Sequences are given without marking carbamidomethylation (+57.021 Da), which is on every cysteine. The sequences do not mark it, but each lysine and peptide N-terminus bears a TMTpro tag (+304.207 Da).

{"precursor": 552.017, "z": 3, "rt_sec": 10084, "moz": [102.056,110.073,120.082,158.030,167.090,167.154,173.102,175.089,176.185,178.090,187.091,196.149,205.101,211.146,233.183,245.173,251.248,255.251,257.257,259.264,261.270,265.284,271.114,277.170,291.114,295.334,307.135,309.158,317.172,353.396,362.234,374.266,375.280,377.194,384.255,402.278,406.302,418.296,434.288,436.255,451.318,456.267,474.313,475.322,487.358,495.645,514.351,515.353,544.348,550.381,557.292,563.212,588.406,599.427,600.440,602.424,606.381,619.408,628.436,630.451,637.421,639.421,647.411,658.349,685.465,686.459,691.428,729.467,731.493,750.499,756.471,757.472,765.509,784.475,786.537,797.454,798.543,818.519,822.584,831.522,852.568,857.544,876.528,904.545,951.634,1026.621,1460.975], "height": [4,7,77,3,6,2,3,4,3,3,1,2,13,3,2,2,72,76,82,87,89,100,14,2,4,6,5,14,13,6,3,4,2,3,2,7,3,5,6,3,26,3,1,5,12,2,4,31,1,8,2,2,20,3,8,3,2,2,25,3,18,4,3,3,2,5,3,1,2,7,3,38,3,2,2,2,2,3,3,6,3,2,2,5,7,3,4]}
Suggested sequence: PLLEFLSVK, 99%
Calculated monoisotopic mass: 1653.0362 Da; Backbone bonds with an ion: 7 of 8; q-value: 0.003; Protein match: Eukaryotic translation initiation factor 3 subunit E (Eif3e, A0A8C2LQW5); Position in protein: 21-29; Taxon: Cricetulus griseus; Neutral mass: 1653.029 Da; Cleavage: one end was not made by the enzyme; Order taken from the database: P1-L2
Fragment matches: 102.056 imm(E); 120.082 imm(F); 374.266 a1+; 434.288 y1-NH3+; 451.318 y1+; 487.358 a2+; 515.353 b2+; 550.381 y2+; 600.440 a3+; 619.408 y3-H2O+; 628.436 b3+; 637.421 y3+; 750.499 y4+; 757.472 b4+; 904.545 b5+; 1026.621 y6+

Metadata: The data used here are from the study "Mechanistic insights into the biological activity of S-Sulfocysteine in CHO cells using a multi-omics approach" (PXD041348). Origin (species): Cricetulus griseus. Sample details: run type: fraction series; strain: CHO-K1 GS; material: cells; extract: tryptic peptides, high pH reversed-phase fraction; fraction: fraction 4. Enzyme used for proteolysis: trypsin. Measurements were performed with timsTOF Pro as the instrument.